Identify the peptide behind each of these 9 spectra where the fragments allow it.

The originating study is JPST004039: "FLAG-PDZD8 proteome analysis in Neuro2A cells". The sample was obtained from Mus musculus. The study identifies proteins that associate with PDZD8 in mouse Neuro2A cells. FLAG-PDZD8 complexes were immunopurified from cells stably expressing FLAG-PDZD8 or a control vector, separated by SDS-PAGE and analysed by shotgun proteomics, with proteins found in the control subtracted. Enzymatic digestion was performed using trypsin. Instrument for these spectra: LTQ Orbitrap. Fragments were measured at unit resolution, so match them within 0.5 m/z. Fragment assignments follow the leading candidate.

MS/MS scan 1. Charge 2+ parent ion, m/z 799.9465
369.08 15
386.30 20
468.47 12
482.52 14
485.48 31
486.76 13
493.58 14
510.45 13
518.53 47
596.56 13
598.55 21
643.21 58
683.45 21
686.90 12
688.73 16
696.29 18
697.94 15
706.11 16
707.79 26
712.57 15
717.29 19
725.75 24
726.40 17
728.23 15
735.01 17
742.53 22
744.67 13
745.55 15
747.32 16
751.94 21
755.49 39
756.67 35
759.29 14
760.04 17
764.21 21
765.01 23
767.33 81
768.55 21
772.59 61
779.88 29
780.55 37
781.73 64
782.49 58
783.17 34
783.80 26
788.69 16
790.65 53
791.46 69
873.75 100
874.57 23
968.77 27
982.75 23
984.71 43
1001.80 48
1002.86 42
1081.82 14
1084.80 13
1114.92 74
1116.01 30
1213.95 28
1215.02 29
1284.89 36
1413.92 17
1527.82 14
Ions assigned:
m/z 518.53: y5
m/z 688.73: y7 +GL
m/z 873.75: y9 +GQ
m/z 1001.80: y10 +Q
m/z 1114.92: y11 +L
m/z 1213.95: y12 +V
m/z 1284.89: y13 +A
m/z 643.21: y13(2+)
m/z 1413.92: y14 +E
m/z 707.79: y14(2+)
m/z 386.30: b4
m/z 485.48: b5 +V
m/z 598.55: b6 +L
m/z 968.77: b10
m/z 1081.82: b11 +L
m/z 468.47: b5-17
m/z 790.65: prec-18(2+)
m/z 874.57: y9 isotope
m/z 1116.01: y11 isotope
Putative IDs: {"NAEAVLQGQGLSGKVK": 0.99}
Bond coverage: 9 of 15; Protein's organism: Mus musculus

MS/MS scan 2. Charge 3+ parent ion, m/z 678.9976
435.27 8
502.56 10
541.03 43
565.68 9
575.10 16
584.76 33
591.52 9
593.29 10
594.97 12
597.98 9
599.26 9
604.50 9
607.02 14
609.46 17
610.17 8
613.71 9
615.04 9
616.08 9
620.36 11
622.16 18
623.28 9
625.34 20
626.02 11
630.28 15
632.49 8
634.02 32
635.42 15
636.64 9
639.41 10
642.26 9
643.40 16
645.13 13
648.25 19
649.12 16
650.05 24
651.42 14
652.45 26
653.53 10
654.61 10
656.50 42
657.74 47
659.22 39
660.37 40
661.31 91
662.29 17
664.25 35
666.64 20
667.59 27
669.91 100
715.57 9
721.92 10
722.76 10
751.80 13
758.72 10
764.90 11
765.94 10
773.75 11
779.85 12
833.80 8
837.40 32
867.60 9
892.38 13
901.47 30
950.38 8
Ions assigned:
m/z 541.03: y9(2+)
m/z 584.76: y10(2+) +S
m/z 721.92: y12(2+) +FQ
m/z 837.40: y14(2+) +DD
m/z 593.29: b5
Putative IDs: {"M[+15.9949]SQDDFQSPPIVELREK": 0.90}
Bond coverage: 4 of 16; Protein's organism: Mus musculus

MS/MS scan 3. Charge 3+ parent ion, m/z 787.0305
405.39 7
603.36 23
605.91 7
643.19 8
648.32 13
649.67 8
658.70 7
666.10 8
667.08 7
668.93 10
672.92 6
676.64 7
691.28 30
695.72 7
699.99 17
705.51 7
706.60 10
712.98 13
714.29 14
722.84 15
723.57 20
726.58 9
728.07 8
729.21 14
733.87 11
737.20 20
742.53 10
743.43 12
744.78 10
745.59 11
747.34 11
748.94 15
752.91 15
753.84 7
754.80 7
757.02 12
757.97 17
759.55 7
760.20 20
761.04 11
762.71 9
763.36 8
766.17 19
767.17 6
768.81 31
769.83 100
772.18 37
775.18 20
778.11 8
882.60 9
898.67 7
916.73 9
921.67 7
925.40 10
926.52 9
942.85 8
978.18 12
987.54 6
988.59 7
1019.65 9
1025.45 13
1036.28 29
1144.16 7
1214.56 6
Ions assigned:
m/z 405.39: y5
m/z 603.36: y7 +PT
m/z 987.54: y20(2+)
m/z 1036.28: y21(2+) +P
m/z 691.28: y21(3+)
m/z 729.21: y22(3+) +N
m/z 925.40: b9
m/z 1214.56: b12 +SSD
m/z 722.84: b14(2+) +TE
m/z 978.18: b19(2+)
Putative IDs: {"SSNPPARSQSSDTEQPSPTSGGGK": 0.90}
Bond coverage: 8 of 23; Protein's organism: Mus musculus

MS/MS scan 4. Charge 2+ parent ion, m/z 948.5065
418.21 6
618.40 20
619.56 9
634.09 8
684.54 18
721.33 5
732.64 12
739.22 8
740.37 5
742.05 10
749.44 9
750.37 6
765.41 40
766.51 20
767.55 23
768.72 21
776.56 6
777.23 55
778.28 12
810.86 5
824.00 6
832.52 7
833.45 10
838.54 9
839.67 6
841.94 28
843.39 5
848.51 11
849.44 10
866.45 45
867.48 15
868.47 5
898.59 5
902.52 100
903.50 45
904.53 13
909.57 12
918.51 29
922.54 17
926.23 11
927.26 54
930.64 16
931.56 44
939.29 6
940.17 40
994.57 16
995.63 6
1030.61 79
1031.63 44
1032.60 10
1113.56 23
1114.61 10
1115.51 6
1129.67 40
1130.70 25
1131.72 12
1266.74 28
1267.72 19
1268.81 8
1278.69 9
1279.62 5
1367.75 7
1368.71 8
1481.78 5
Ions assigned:
m/z 418.21: y4
m/z 618.40: y6 +SL
m/z 765.41: y7 +F
m/z 902.52: y8 +H
m/z 1030.61: y9 +K
m/z 1129.67: y10 +V
m/z 1266.74: y11 +H
m/z 634.09: y11(2+)
m/z 1367.75: y12 +T
m/z 684.54: y12(2+)
m/z 1481.78: y13 +N
m/z 777.23: y14(2+) +A
m/z 866.45: b8
m/z 994.57: b9 +K
m/z 1278.69: b11 +HF
m/z 832.52: y15-18(2+)
m/z 749.44: b7-18
m/z 848.51: b8-18
m/z 1113.56: b10-18
m/z 619.56: y6 isotope
m/z 766.51: y7 isotope
m/z 867.48: b8 isotope
m/z 903.50: y8 isotope
m/z 995.63: b9 isotope
m/z 1031.63: y9 isotope
m/z 1130.70: y10 isotope
m/z 1267.72: y11 isotope
m/z 1279.62: b11 isotope
Putative IDs: {"TLEANTHVKHFSLAATR": 0.99}
Bond coverage: 10 of 16; Protein's organism: Mus musculus

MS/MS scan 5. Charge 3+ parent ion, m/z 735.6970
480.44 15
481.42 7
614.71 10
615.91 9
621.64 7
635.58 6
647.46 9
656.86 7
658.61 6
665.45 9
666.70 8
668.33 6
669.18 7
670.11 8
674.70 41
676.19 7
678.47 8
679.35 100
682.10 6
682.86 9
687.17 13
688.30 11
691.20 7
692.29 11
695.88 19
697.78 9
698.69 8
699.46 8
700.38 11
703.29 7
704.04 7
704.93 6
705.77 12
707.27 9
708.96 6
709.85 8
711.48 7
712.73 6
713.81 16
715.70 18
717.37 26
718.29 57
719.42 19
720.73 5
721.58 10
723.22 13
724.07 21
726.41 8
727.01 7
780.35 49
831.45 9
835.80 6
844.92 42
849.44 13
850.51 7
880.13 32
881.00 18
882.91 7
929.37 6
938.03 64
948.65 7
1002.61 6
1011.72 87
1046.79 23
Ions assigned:
m/z 718.29: y6
m/z 480.44: y9(2+) +PGS
m/z 679.35: y13(2+)
m/z 780.35: y15(2+) +SD
m/z 880.13: y17(2+) +AE
m/z 674.70: y19(3+) +FD
m/z 1046.79: y20(2+) +A
m/z 647.46: b6
m/z 849.44: b8 +SD
m/z 687.17: b20(3+)
m/z 700.38: y6-18
m/z 831.45: b8-18
m/z 719.42: y6 isotope
m/z 850.51: b8 isotope
Putative IDs: {"IAFDAESDPSNVPGSGTEKRK": 0.85}
Bond coverage: 8 of 20; Protein's organism: Mus musculus

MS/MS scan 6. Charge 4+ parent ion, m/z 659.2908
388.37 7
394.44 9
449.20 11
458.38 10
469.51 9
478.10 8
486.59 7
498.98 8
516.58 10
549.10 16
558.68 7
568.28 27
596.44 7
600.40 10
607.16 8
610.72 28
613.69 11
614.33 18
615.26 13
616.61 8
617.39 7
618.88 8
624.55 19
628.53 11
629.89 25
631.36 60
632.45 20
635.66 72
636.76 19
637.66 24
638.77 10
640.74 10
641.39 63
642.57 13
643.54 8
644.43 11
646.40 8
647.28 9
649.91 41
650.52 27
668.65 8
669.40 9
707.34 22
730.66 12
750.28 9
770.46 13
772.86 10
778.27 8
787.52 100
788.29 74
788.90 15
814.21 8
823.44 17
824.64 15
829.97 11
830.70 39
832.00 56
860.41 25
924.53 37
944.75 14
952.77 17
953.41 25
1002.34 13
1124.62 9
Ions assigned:
m/z 388.37: y3 +LQK
m/z 631.36: y5 +DQ
m/z 787.52: y7 +GV
m/z 394.44: y7(2+)
m/z 458.38: y8(2+) +Q
m/z 669.40: y12(2+)
m/z 832.00: b14(2+)
m/z 860.41: b15(2+) +G
m/z 924.53: b16(2+) +Q
m/z 616.61: b16(3+)
m/z 952.77: b17(2+) +G
m/z 635.66: b17(3+)
m/z 1002.34: b18(2+) +V
m/z 614.33: y5-17
m/z 770.46: y14(2+) or y7-17
m/z 632.45: y5 isotope
Putative IDs: {"HFGAEYKDM[+15.9949]DSDYSGQGVDQLQK": 0.98}
Bond coverage: 7 of 22; Protein's organism: Mus musculus

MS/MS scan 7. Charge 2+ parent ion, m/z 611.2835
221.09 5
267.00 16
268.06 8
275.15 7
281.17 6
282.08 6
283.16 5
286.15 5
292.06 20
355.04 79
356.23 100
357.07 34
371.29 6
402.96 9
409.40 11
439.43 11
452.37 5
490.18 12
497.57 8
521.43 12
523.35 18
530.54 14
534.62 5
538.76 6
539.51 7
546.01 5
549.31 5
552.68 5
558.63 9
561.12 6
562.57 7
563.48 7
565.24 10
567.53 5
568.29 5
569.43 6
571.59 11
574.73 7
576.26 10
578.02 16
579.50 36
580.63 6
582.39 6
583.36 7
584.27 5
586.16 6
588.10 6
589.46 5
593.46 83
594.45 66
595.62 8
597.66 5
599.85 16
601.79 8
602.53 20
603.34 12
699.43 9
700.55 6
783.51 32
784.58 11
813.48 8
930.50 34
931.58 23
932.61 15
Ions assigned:
m/z 409.40: y3 +FDK
m/z 523.35: y4 +N
m/z 783.51: y6 +FL
m/z 930.50: y7 +M[+15.9949]
m/z 292.06: b2 +YQ
m/z 439.43: b3 +M[+15.9949]
m/z 699.43: b5 +FL
m/z 813.48: b6 +N
m/z 275.15: b2-17
m/z 569.43: b4-17
m/z 602.53: prec-18(2+)
m/z 784.58: y6 isotope
m/z 931.58: y7 isotope
Putative IDs: {"YQM[+15.9949]FLNFDK": 0.95}
Bond coverage: 4 of 8; Protein's organism: Mus musculus

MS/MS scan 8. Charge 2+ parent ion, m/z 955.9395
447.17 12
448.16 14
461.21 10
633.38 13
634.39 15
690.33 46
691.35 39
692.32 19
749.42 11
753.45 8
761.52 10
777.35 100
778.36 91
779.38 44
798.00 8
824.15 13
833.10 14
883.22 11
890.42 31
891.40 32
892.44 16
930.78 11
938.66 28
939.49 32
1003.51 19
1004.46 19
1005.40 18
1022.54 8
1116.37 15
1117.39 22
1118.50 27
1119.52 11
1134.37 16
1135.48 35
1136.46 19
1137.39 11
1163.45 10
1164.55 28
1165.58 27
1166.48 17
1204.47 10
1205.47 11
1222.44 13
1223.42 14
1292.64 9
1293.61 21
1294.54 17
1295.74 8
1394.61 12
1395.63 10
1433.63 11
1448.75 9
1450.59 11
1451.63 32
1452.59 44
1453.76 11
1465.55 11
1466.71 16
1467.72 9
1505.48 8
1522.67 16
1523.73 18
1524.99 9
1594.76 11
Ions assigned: nothing assigned
Putative IDs: not identified

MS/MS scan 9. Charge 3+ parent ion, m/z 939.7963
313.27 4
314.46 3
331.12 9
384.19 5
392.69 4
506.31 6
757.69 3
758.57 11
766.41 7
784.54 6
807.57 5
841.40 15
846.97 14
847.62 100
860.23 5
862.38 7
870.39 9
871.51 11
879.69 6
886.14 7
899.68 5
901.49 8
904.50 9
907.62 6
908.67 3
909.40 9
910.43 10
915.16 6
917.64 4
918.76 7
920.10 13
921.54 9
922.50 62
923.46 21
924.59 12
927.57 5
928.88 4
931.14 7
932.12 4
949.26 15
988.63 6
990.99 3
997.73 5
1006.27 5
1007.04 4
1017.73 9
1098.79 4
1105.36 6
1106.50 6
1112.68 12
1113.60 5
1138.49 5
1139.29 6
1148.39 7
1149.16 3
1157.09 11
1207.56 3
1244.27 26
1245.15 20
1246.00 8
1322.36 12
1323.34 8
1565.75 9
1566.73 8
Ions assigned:
m/z 331.12: y2 +RR
m/z 784.54: y6
m/z 899.68: y7 +D
m/z 1006.27: y18(2+)
m/z 506.31: b4
m/z 807.57: b7 +TAE
m/z 922.50: b8 +D
m/z 909.40: b17(2+)
m/z 1017.73: b19(2+) +TD
m/z 1244.27: b23(2+)
m/z 1322.36: b24(2+) +R
m/z 313.27: y2-18
m/z 766.41: y6-18
m/z 904.50: b8-18
m/z 923.46: b8 isotope
Putative IDs: {"YDKVTAEDPQRPSSSVGTDQLPDRR": 0.98}
Bond coverage: 8 of 24; Protein's organism: Mus musculus